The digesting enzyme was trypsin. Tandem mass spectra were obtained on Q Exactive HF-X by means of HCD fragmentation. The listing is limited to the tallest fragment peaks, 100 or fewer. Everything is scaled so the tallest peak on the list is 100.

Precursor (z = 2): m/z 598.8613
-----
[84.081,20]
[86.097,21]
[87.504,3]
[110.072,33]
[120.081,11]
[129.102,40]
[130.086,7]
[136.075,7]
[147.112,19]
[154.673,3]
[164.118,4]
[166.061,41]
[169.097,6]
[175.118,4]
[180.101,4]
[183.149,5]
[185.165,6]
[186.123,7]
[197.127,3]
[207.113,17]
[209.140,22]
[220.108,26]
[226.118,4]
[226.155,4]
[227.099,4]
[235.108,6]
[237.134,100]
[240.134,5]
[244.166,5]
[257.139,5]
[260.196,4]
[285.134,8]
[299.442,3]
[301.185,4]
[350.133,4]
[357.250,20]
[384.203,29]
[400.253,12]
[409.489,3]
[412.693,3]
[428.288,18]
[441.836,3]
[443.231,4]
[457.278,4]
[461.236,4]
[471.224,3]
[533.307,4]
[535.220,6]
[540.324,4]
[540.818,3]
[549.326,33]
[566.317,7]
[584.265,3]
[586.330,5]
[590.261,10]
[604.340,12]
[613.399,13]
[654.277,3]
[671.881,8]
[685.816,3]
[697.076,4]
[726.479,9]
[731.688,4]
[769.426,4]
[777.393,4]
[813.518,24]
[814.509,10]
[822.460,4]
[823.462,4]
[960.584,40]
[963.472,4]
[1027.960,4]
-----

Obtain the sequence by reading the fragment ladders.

For the precursor at m/z 598.8613 in charge state 2+, the neutral mass is 1195.708 Da.

Stepping through the y ions from the C-terminus, beginning from water plus a proton (19.018):
y1 147.112: +128.094 = K
y2 260.196: +113.084 = L/I
y3 357.250: +97.054 = P
y4 428.288: +71.038 = A
y6 613.399: +185.111 = a gap (could be G + K, in either order)
y7 726.479: +113.080 = L/I
y8 813.518: +87.039 = S
y9 960.584: +147.066 = F
From the last y ion to the whole peptide (MH+): 236.13 = a gap (could be H + V, in either order)

b-ion ladder, read starting at the N-terminus, from a single proton (1.007):
b2 237.134: +236.127 = a gap (could be H + V, in either order)
b3 384.203: +147.069 = F
b(n) 769.426: +385.223 = a stretch of undetermined residues

The steps fix (236.127 Da)FSL(185.111 Da)APLK, where a mass stands for residues that they leave open. L stands for leucine or isoleucine, which have the same mass.

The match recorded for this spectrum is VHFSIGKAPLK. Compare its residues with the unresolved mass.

236.127 Da is VH, whose residues add up to 236.127.
185.111 Da is GK, whose residues add up to 185.116.
The whole peptide comes to 1195.708 Da, against 1195.708 measured.

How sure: 99%
Ions assigned:
imm K-NH3: 84.081
imm L/I: 86.097
imm H: 110.072
imm F: 120.081
y(1)-H2O: 129.102
y(1)-NH3: 130.086
y(1): 147.112
internal AP: 169.097
internal GK: 186.123
internal FS-CO: 207.113
a(2): 209.140
internal FS: 235.108
b(2): 237.134
internal HF-CO: 257.139
y(2): 260.196
internal HF: 285.134
y(3): 357.250
b(3): 384.203
y(4): 428.288
y(10)-H2O 2+: 540.324
y(10)-NH3 2+: 540.818
y(10) 2+: 549.326
y(6): 613.399
y(7): 726.479
b(7): 769.426
y(8): 813.518
b(8)-H2O: 822.460
y(9): 960.584